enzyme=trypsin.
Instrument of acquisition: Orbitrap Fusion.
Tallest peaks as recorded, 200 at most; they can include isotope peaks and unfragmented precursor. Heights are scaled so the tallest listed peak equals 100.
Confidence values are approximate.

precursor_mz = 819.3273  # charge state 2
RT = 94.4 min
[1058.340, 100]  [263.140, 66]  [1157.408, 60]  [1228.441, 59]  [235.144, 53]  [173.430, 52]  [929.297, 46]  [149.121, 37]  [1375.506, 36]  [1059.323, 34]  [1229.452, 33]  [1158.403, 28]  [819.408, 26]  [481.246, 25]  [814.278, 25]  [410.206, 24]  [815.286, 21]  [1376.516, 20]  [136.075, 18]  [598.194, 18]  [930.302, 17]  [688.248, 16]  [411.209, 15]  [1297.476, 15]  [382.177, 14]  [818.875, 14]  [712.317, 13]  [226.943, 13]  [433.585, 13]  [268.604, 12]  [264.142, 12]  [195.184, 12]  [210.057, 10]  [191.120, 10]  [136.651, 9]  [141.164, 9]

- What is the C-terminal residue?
  The residue is arginine (R).

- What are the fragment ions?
  598.194: y4 | 814.278: y6 +TD | 929.297: y7 +D | 1058.340: y8 +E | 1157.408: y9 +V | 1228.441: y10 +A | 1375.506: y11 +F | 688.248: y11^2 | 263.140: b2 +VY | 410.206: b3 +F | 481.246: b4 +A | 235.144: a2 | 382.177: int. YFA | 136.075: immonium Y | 264.142: b2+i | 815.286: y6+i | 930.302: y7+i | 1158.403: y9+i | 1229.452: y10+i | 1376.516: y11+i

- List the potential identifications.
  VYFAVEDTDC(+58.01)C(+58.01)TR, 99%

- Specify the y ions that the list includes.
  y4, y6, y7, y8, y9, y10 and y11.

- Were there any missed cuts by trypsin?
  No.

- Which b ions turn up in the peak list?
  b2, b3 and b4.